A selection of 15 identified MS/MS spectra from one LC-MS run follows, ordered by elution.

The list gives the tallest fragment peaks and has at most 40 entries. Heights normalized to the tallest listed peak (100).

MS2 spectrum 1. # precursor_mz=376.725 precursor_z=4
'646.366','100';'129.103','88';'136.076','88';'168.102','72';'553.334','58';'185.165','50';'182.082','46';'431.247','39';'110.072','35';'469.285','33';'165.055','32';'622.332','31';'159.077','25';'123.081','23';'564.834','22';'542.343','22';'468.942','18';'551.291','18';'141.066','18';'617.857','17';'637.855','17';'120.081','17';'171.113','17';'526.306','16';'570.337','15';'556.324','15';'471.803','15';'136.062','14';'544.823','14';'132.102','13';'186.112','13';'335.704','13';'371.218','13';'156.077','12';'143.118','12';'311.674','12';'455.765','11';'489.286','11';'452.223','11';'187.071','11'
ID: VLGEKRAKAVRNY (99%)
PTMs: none; Backbone bonds with an ion: 9 of 12
Matched peaks: 182.08 is y1; 452.22 is y3; 551.29 is y4; 622.33 is y5; 489.29 is y8^2+; 553.33 is y9^2+; 617.86 is y10^2+; 646.37 is y11^2+; 431.25 is y11^3+; 468.94 is y12^3+; 544.82 is y9-NH3^2+; 637.86 is y11-NH3^2+; 185.17 is a2; 143.12 is int LG-CO; 159.08 is int GE-CO; 171.11 is int LG; 187.07 is int GE; 136.08 is imm(Y)

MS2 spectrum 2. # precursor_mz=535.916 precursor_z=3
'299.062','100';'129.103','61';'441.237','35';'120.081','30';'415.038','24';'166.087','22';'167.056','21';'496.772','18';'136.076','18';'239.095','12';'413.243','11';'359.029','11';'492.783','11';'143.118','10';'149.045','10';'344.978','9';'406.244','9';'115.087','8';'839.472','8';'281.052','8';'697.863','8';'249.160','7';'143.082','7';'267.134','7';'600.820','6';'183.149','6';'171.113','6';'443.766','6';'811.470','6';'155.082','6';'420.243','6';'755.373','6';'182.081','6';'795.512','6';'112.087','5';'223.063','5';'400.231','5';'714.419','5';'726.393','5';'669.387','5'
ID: RFHPGEEKNDETF (90%)
PTMs: none; Backbone bonds with an ion: 3 of 12
Matched peaks: 166.09 is y1; 267.13 is y2; 441.24 is b3; 413.24 is a3; 112.09 is imm(R-NH3); 120.08 is imm(F)

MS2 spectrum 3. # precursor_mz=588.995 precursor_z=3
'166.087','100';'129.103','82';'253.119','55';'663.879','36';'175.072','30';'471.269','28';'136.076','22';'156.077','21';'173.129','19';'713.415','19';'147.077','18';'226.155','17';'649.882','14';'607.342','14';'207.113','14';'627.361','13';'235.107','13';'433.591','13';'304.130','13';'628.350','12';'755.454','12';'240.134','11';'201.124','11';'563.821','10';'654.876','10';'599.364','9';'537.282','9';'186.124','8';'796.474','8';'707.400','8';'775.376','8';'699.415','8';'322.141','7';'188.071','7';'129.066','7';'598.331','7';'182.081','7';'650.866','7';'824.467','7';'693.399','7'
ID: KRADGVKGKADSIVSSF (99%)
PTMs: none; Backbone bonds with an ion: 9 of 16
Matched peaks: 166.09 is y1; 253.12 is y2; 471.27 is b4; 627.36 is b6; 755.45 is b7; 563.82 is b11^2+; 607.34 is b12^2+; 663.88 is b13^2+; 713.42 is b14^2+; 235.11 is y2-H2O; 322.14 is y3-H2O; 598.33 is b12-H2O^2+; 654.88 is b13-H2O^2+; 599.36 is a6; 147.08 is int SS-CO; 173.13 is int SI-CO; 175.07 is int SS; 186.12 is int KG; 201.12 is int SI

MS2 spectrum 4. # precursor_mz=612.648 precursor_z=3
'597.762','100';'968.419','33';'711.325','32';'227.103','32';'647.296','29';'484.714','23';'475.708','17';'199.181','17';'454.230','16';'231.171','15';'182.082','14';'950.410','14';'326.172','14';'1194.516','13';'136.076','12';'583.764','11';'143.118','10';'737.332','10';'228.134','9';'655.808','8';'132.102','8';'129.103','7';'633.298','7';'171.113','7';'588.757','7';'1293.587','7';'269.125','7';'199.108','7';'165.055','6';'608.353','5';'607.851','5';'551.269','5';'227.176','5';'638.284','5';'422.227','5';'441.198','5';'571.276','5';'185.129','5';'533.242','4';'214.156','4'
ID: RQHEADSGSPEVQIAVL (99%)
PTMs: none; Backbone bonds with an ion: 11 of 16
Matched peaks: 132.10 is y1; 231.17 is y2; 422.23 is b3; 551.27 is b4; 737.33 is b6; 441.20 is b8^2+; 968.42 is b9; 484.71 is b9^2+; 533.24 is b10^2+; 1194.52 is b11; 597.76 is b11^2+; 1293.59 is b12; 647.30 is b12^2+; 711.33 is b13^2+; 950.41 is b9-H2O; 475.71 is b9-H2O^2+; 588.76 is b11-H2O^2+; 143.12 is int AV-CO; 171.11 is int AV; 185.13 is int IA; 199.11 is int PE-CO; 227.10 is int PE; 228.13 is int VQ; 326.17 is int PEV; 454.23 is int PEVQ

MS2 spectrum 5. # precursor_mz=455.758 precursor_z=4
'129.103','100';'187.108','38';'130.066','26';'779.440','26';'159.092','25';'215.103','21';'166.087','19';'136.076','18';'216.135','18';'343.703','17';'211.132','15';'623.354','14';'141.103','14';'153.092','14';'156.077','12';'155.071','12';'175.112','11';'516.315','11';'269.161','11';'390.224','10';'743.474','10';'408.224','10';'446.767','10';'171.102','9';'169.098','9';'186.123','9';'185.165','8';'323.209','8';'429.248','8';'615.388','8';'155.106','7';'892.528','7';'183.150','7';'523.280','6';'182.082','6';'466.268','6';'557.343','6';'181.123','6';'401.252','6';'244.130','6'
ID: KKGDWVDVIGVSKGKGF (90%)
PTMs: none; Backbone bonds with an ion: 7 of 16
Matched peaks: 166.09 is y1; 408.22 is y4; 623.35 is y6; 779.44 is y8; 390.22 is y8^2+; 892.53 is y9; 446.77 is y9^2+; 129.10 is b2^2+; 429.25 is b4; 401.25 is a4; 244.13 is int GVS; 159.09 is imm(W)

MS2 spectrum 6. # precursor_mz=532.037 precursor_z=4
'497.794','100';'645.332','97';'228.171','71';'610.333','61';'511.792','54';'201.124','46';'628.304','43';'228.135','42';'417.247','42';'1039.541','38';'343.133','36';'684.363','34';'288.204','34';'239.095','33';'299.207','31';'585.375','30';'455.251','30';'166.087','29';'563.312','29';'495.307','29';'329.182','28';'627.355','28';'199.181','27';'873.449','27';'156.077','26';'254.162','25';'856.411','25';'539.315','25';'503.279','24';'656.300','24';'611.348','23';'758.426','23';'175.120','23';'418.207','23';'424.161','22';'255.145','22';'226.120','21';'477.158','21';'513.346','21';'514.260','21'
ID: RPQIDKGNIMVDLNNERL (99%)
PTMs: none; Backbone bonds with an ion: 10 of 17
Matched peaks: 288.20 is y2; 417.25 is y3; 645.33 is y5; 758.43 is y6; 873.45 is y7; 254.16 is b2; 495.31 is b4; 610.33 is b5; 455.25 is b8^2+; 511.79 is b9^2+; 684.36 is b12^2+; 514.26 is y4-NH3; 628.30 is y5-NH3; 856.41 is y7-NH3; 503.28 is b9-NH3^2+; 226.12 is int PQ; 228.14 is int NI

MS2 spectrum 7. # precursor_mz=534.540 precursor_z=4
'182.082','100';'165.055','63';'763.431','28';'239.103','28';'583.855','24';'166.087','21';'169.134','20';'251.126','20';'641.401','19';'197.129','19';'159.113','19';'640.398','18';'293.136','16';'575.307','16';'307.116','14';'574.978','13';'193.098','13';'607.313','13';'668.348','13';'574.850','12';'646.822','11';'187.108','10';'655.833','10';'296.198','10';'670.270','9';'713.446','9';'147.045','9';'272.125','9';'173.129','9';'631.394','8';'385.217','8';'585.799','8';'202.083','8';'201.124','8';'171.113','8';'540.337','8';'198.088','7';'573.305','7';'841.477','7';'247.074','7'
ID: KSNRKVPVVASIMDVGASGGY (90%)
PTMs: none; Backbone bonds with an ion: 8 of 20
Matched peaks: 182.08 is y1; 239.10 is y2; 713.45 is b6; 540.34 is b10^2+; 583.86 is b11^2+; 640.40 is b12^2+; 763.43 is b14^2+; 841.48 is b16^2+; 574.85 is b11-H2O^2+; 631.39 is b12-H2O^2+; 202.08 is int SGG; 272.13 is int DVG; 296.20 is int VPV

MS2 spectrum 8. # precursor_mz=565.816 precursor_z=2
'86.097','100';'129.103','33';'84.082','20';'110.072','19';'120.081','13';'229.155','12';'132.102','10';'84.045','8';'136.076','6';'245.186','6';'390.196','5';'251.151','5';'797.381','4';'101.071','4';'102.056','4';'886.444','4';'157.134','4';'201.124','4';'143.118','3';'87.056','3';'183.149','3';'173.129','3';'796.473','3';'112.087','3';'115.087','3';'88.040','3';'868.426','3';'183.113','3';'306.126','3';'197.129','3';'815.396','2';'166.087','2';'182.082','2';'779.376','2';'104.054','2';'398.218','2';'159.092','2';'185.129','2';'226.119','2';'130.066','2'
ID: IHFGTGTTAIL (99%)
PTMs: none; Backbone bonds with an ion: 4 of 10
Matched peaks: 132.10 is y1; 245.19 is y2; 251.15 is b2; 398.22 is b3; 886.44 is b9; 868.43 is b9-H2O; 157.13 is int AI-CO; 185.13 is int AI; 86.10 is imm(L/I); 110.07 is imm(H); 120.08 is imm(F)

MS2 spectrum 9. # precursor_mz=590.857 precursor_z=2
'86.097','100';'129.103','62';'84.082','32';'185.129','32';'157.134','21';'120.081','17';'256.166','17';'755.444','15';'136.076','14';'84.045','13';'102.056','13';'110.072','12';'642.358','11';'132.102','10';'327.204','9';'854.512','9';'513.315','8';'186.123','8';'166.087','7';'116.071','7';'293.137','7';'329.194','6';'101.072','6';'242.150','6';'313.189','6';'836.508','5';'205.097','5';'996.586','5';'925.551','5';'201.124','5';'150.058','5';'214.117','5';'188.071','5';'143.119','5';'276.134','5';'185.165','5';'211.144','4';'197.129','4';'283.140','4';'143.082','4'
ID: LAAAVIEALGRP (99%)
PTMs: none; Backbone bonds with an ion: 8 of 11
Matched peaks: 116.07 is y1; 329.19 is y3; 513.32 is y5; 642.36 is y6; 755.44 is y7; 854.51 is y8; 925.55 is y9; 996.59 is y10; 185.13 is b2; 256.17 is b3; 327.20 is b4; 836.51 is y8-H2O; 157.13 is a2; 143.08 is int AA; 214.12 is int AAA; 242.15 is int AAV; 313.19 is int AAAV; 84.05 is imm(E-H2O); 86.10 is imm(L/I); 102.06 is imm(E)

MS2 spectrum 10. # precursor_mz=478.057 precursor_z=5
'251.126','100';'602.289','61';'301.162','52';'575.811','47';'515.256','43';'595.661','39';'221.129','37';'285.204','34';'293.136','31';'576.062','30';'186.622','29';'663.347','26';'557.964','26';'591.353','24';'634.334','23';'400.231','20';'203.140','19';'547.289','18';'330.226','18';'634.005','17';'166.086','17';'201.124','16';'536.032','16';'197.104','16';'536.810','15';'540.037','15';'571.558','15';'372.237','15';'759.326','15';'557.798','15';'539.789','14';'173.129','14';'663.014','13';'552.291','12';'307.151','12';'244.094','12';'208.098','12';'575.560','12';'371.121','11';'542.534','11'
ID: SGRVSDLERQLADRDRDLTAL (90%)
PTMs: none; Backbone bonds with an ion: 6 of 20
Matched peaks: 203.14 is y2; 557.96 is y14^3+; 595.66 is y15^3+; 634.01 is y16^3+; 663.01 is y17^3+; 301.16 is b3; 400.23 is b4; 602.29 is b6; 293.14 is b6-NH3^2+; 372.24 is a4; 634.33 is y16^3+ isotope; 663.35 is y17^3+ isotope

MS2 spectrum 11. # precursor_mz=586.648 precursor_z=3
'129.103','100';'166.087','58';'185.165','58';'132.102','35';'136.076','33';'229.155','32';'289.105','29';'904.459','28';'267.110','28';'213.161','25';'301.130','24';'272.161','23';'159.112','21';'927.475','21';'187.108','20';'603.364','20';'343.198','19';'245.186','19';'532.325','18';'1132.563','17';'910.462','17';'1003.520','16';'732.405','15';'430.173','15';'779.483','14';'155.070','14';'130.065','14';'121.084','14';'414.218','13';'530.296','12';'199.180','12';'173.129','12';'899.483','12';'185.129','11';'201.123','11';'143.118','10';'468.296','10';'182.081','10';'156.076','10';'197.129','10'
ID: VLIYHEVGDEAFRPL (99%)
PTMs: none; Backbone bonds with an ion: 9 of 14
Matched peaks: 132.10 is y1; 229.16 is y2; 532.33 is y4; 603.36 is y5; 732.41 is y6; 904.46 is y8; 1003.52 is y9; 1132.56 is y10; 213.16 is b2; 185.17 is a2; 414.22 is int IYH; 430.17 is int YHE; 136.08 is imm(Y)

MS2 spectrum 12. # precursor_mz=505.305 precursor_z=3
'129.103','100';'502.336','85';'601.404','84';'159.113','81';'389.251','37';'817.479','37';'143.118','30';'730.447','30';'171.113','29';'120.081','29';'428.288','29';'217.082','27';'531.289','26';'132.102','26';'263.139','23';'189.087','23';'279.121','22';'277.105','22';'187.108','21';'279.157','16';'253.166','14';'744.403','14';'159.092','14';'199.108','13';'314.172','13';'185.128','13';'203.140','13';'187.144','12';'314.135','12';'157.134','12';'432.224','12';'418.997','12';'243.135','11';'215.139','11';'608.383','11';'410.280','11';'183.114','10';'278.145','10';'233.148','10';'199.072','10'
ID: SVKLPTASEVIRTL (99%)
PTMs: none; Backbone bonds with an ion: 9 of 13
Matched peaks: 132.10 is y1; 233.15 is y2; 389.25 is y3; 502.34 is y4; 601.40 is y5; 730.45 is y6; 817.48 is y7; 187.11 is b2; 428.29 is b4; 215.14 is y2-H2O; 410.28 is b4-H2O; 608.38 is b6-H2O; 159.11 is a2; 171.11 is int PT-CO; 189.09 is int SE-CO; 199.07 is int SE-H2O; 199.11 is int PT; 217.08 is int SE

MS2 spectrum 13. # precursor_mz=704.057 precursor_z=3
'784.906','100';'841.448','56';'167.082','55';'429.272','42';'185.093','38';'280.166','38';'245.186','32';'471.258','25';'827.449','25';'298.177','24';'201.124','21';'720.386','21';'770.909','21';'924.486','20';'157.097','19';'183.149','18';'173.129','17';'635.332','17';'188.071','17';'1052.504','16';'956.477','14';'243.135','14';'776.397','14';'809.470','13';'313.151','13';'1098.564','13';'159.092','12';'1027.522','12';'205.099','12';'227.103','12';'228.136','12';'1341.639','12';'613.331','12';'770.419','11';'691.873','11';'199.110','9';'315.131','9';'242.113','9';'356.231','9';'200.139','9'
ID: KVQDAAGESRINLGELPSLL (90%)
PTMs: none; Backbone bonds with an ion: 9 of 19
Matched peaks: 245.19 is y2; 429.27 is y4; 356.23 is b3; 471.26 is b4; 613.33 is b6; 635.33 is b12^2+; 691.87 is b13^2+; 720.39 is b14^2+; 784.91 is b15^2+; 841.45 is b16^2+; 776.40 is b15-NH3^2+; 924.49 is b18-H2O^2+; 157.10 is int PS-CO; 167.08 is int PS-H2O; 173.13 is int SL-CO; 185.09 is int PS; 200.14 is int VQ-CO; 201.12 is int SL; 228.14 is int VQ; 243.14 is int EL; 280.17 is int LPS-H2O; 298.18 is int LPS; 315.13 is int QDA

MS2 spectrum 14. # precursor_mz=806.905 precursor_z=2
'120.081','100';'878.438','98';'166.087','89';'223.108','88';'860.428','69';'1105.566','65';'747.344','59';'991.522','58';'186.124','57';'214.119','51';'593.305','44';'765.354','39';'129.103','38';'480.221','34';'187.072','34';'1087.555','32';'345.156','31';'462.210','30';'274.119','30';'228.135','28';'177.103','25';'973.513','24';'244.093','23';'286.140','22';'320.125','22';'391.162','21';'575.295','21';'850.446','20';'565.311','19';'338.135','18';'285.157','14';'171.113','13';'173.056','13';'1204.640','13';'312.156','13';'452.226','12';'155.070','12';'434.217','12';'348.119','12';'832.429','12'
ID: EGVGHLGDLINVADGF (99%)
PTMs: none; Backbone bonds with an ion: 12 of 15
Matched peaks: 166.09 is y1; 223.11 is y2; 338.14 is y3; 187.07 is b2; 286.14 is b3; 480.22 is b5; 593.31 is b6; 765.35 is b8; 878.44 is b9; 991.52 is b10; 1105.57 is b11; 1204.64 is b12; 320.13 is y3-H2O; 391.16 is y4-H2O; 462.21 is b5-H2O; 575.30 is b6-H2O; 747.34 is b8-H2O; 860.43 is b9-H2O; 973.51 is b10-H2O; 1087.56 is b11-H2O; 452.23 is a5; 565.31 is a6; 850.45 is a9; 171.11 is int LG; 173.06 is int GD; 186.12 is int NV-CO; 214.12 is int NV; 228.14 is int IN; 244.09 is int ADG; 285.16 is int NVA; 120.08 is imm(F)

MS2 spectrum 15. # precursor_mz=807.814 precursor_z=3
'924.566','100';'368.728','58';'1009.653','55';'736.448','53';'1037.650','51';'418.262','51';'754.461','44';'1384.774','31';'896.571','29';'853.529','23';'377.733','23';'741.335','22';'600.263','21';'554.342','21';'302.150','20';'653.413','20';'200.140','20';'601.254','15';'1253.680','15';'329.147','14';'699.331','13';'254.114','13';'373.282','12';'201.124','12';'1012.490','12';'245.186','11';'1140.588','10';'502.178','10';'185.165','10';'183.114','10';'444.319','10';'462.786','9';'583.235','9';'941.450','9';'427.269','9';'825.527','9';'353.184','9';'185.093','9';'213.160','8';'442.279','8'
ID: RVGAGLVTVAIPSSVNDVLEAKLL (90%)
PTMs: none; Backbone bonds with an ion: 9 of 23
Matched peaks: 245.19 is y2; 373.28 is y3; 444.32 is y4; 1384.77 is y13; 554.34 is b6; 653.41 is b7; 754.46 is b8; 377.73 is b8^2+; 853.53 is b9; 427.27 is b9^2+; 924.57 is b10; 462.79 is b10^2+; 1037.65 is b11; 736.45 is b8-H2O; 368.73 is b8-H2O^2+; 418.26 is b9-H2O^2+; 896.57 is a10; 1009.65 is a11; 183.11 is int VT-H2O; 185.09 is int PS; 185.17 is int LV-CO; 200.14 is int AK; 201.12 is int VT; 213.16 is int LV; 329.15 is int VND; 600.26 is int PSSVND

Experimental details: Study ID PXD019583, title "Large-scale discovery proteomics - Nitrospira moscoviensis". The sample was sourced from Nitrospira moscoviensis. Recorded for this sample: strain: M-1; genome: NZ_CP011801.1; material: cells; medium: NOB mineral salts medium with nitrite; setting: membrane bioreactor, steady state; extract: membrane protein fraction (DDM solubilised). enzyme=chymotrypsin. Data acquired on Q Exactive.